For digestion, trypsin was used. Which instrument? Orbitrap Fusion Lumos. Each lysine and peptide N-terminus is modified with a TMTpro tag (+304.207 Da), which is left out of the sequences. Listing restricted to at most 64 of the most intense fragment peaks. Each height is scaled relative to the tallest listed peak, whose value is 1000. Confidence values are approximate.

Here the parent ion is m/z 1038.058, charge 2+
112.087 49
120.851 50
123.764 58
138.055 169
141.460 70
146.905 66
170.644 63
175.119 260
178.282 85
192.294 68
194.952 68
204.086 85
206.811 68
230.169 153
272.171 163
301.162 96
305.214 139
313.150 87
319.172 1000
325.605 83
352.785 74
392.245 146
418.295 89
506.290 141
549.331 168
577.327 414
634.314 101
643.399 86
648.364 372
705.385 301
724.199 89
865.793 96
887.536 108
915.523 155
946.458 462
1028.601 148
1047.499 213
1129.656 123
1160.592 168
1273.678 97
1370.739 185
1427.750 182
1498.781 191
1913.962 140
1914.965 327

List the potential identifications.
{"SGGAAGPLLTPSQSLDGSR": "99%"}

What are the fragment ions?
{"Imm-R-NH3": 112.087, "y1": 175.119, "y3-H2O": 301.162, "cleaved tag": 305.214, "PSQ internal": 313.150, "y3": 319.172, "b1": 392.245, "b3": 506.290, "a4": 549.331, "b4": 577.327, "y6": 634.314, "b5": 648.364, "b6": 705.385, "b8": 915.523, "y9": 946.458, "b9": 1028.601, "y10": 1047.499, "b10": 1129.656, "y11": 1160.592, "y12": 1273.678, "y13": 1370.739, "y14": 1427.750, "y15": 1498.781}

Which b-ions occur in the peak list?
b1, b3, b4, b5, b6, b8, b9 and b10.

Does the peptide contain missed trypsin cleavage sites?
No missed sites.

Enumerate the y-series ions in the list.
y1, y3, y6, y9, y10, y11, y12, y13, y14 and y15.